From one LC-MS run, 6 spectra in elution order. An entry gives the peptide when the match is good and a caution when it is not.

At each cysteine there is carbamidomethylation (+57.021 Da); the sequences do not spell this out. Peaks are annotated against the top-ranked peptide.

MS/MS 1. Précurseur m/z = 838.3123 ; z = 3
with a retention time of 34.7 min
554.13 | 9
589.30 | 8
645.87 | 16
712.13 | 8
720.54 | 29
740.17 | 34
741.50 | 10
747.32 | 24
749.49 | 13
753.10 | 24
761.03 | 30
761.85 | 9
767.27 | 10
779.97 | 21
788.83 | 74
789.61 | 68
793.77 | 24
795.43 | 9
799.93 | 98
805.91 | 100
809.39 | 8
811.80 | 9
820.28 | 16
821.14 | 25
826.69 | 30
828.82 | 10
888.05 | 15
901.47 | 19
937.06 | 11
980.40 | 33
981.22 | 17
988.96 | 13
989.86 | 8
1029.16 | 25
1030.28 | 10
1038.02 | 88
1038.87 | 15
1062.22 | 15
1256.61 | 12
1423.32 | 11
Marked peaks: 589.30 y10²⁺, 645.87 y11²⁺, 761.03 y13²⁺, 901.47 y15²⁺, 937.06 y16²⁺, 980.40 y17²⁺, 1038.02 y18²⁺, 554.13 b5, 712.13 b7, 1062.22 b19²⁺, 888.05 y16-H3PO4²⁺, 988.96 y18-H3PO4²⁺, 805.91 prec-H3PO4³⁺
Candidate sequences:
#1 AS(ph)SIDSAS(ph)NTELQTHDMSSDEK: 0.35
#2 AS(ph)SIDSASNTELQTHDMSS(ph)DEK: 0.15
#3 AS(ph)SIDSASNTELQTHDMS(ph)SDEK: 0.15
#4 ASS(ph)IDSAS(ph)NTELQTHDMSSDEK: 0.10
#5 something else: 0.25
Precursor neutral mass: 2511.915 Da

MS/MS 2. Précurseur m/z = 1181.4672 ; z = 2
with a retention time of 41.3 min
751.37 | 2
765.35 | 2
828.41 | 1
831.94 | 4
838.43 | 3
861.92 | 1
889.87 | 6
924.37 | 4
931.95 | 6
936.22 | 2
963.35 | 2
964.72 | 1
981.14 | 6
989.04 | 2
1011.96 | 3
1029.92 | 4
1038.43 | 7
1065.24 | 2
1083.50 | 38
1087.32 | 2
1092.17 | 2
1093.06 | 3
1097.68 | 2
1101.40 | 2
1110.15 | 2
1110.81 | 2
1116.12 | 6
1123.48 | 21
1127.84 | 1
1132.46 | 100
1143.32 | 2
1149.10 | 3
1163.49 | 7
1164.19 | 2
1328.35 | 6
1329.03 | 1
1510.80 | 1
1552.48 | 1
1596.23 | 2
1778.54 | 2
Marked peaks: 765.35 y6, 889.87 y15²⁺, 1029.92 y17²⁺, 1083.50 y9-NH3, 924.37 y16-H3PO4²⁺, 981.14 y17-H3PO4²⁺, 1038.43 y18-H3PO4²⁺, 936.22 b9-H3PO4, 1132.46 prec-H3PO4²⁺
Candidate sequences:
#1 TSDLS(ph)PEGS(ph)PMHVVCSQQSR: 0.90
Precursor mass error: +1.3 ppm
Protein match: Protein-associating with the carboxyl-terminal domain of ezrin (Scyl3, Q9DBQ7)
Precursor neutral mass: 2360.920 Da

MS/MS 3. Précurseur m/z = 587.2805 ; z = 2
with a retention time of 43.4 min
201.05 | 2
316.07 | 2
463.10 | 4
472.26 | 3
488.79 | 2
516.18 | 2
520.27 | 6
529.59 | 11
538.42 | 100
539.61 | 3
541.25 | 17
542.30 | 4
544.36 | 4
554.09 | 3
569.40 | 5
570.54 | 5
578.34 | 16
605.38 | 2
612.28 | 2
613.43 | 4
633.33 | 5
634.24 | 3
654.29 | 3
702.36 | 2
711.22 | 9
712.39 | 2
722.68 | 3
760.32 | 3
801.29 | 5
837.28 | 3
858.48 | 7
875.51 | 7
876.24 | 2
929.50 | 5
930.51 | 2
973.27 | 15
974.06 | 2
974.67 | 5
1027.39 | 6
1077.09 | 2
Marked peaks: 541.25 y4, 654.29 y5, 711.22 y6, 858.48 y7, 973.27 y8, 201.05 b2, 316.07 b3, 463.10 b4, 520.27 b5, 633.33 b6, 1027.39 b9, 613.43 y6-H3PO4, 760.32 y7-H3PO4, 875.51 y8-H3PO4, 488.79 y9-H3PO4²⁺, 702.36 b7-H3PO4, 801.29 b8-H3PO4, 929.50 b9-H3PO4, 605.38 a6, 538.42 prec-H3PO4²⁺, 578.34 prec-H2O²⁺, 542.30 y4 isotope, 634.24 b6 isotope, 712.39 y6 isotope, 930.51 b9-H3PO4 isotope
Candidate sequences:
#1 VTDFGLS(ph)VQK: 0.99
Precursor mass error: -1.2 ppm
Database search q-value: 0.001
Protein match: Serine/threonine-protein kinase 33 (Stk33, Q924X7)
Precursor neutral mass: 1172.546 Da

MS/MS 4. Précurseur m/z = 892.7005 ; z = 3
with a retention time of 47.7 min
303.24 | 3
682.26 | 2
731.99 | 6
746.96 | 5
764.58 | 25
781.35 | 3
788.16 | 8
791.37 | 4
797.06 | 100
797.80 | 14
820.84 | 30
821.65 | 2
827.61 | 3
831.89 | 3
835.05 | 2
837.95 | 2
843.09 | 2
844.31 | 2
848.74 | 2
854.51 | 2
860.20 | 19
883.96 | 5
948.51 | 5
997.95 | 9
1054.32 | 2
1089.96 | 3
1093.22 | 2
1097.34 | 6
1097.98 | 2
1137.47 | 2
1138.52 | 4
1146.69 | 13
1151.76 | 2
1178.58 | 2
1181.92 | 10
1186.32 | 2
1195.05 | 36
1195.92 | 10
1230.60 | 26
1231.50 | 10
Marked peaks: 303.24 y2, 948.51 y16²⁺, 997.95 y17²⁺, 1054.32 y18²⁺, 1146.69 y20²⁺, 1195.05 y21²⁺, 797.06 y21³⁺, 1230.60 y22²⁺, 820.84 y22³⁺, 682.26 b7, 781.35 b8, 1137.47 y20-H2O²⁺, 1181.92 y22-H3PO4²⁺, 1138.52 b22-H3PO4²⁺, 1178.58 b22-H2O²⁺, 764.58 y21-H3PO4³⁺ or y20³⁺, 860.20 prec-H3PO4³⁺
Candidate sequences:
#1 SEAPPSLVSFAVS(ph)S(ph)EGTEHGEDQR: 0.25
#2 SEAPPSLVSFAVS(ph)SEGT(ph)EHGEDQR: 0.15
#3 SEAPPSLVS(ph)FAVSS(ph)EGTEHGEDQR: 0.15
#4 SEAPPSLVSFAVSS(ph)EGT(ph)EHGEDQR: 0.15
#5 something else: 0.30
Precursor neutral mass: 2675.080 Da

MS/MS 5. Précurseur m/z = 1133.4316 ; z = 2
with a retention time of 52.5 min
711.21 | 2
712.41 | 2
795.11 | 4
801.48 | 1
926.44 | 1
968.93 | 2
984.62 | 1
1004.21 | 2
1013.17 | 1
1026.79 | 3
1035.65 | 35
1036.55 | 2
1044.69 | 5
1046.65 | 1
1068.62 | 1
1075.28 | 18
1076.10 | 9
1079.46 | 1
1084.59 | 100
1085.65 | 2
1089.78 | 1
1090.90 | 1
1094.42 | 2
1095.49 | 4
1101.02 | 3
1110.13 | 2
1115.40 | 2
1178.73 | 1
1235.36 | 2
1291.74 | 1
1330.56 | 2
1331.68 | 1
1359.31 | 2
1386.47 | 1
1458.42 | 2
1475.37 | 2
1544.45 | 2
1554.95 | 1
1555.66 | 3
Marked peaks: 795.11 y14-H3PO4²⁺, 1084.59 prec-H3PO4²⁺
Candidate sequences:
#1 MWFDMPS(ph)ENTHVSGPS(ph)QR: 0.35
#2 MWFDMPSENTHVS(ph)GPS(ph)QR: 0.25
#3 MWFDMPS(ph)ENTHVS(ph)GPSQR: 0.15
#4 MWFDMPSENT(ph)HVSGPS(ph)QR: 0.10
Protein match: Synaptonemal complex protein 2 (Sycp2, Q9CUU3)
Precursor neutral mass: 2264.849 Da

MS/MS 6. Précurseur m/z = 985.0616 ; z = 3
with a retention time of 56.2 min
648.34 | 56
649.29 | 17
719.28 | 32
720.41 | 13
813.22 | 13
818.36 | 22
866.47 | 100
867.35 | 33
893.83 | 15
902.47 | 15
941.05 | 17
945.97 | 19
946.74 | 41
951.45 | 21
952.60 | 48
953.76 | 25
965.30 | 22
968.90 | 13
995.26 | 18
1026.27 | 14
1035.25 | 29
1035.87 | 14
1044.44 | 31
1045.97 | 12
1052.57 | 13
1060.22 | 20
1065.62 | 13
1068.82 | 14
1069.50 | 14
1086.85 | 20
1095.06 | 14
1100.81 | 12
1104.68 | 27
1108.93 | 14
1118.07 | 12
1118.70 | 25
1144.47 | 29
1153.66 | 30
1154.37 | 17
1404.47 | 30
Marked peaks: 648.34 y6, 719.28 y7, 866.47 y8, 965.30 y9, 1052.57 y10, 813.22 b7, 951.45 b16²⁺, 1044.44 b18²⁺, 1118.07 b19²⁺, 1153.66 b20²⁺, 1404.47 b25²⁺, 902.47 b16-H3PO4²⁺, 945.97 b17-H3PO4²⁺, 1068.82 b19-H3PO4²⁺, 1108.93 b19-H2O²⁺, 1104.68 b20-H3PO4²⁺, 995.26 b18-H3PO4²⁺ or b17²⁺, 1144.47 b20-H2O²⁺ or b10-H3PO4, 952.60 prec-H3PO4³⁺, 649.29 y6 isotope, 720.41 y7 isotope, 867.35 y8 isotope
Candidate sequences:
#1 SEDDS(ph)AKFDS(ph)NEEDTASVFAPSFGLK: 0.30
#2 S(ph)EDDS(ph)AKFDSNEEDTASVFAPSFGLK: 0.25
#3 S(ph)EDDSAKFDS(ph)NEEDTASVFAPSFGLK: 0.15
#4 SEDDS(ph)AKFDSNEEDT(ph)ASVFAPSFGLK: 0.05
#5 something else: 0.25
Precursor neutral mass: 2952.163 Da

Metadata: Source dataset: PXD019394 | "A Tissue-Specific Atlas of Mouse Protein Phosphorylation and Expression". The sample was prepared from Mus musculus. Sample conditions: run type: fraction series; material: testis; extract: phosphopeptides, SCX-IMAC enrichment; fraction: 4. The protease used was trypsin. Fragmentation was carried out by CID, with LTQ Orbitrap as the instrument. Low-resolution MS/MS; allow 0.5 m/z on fragment masses.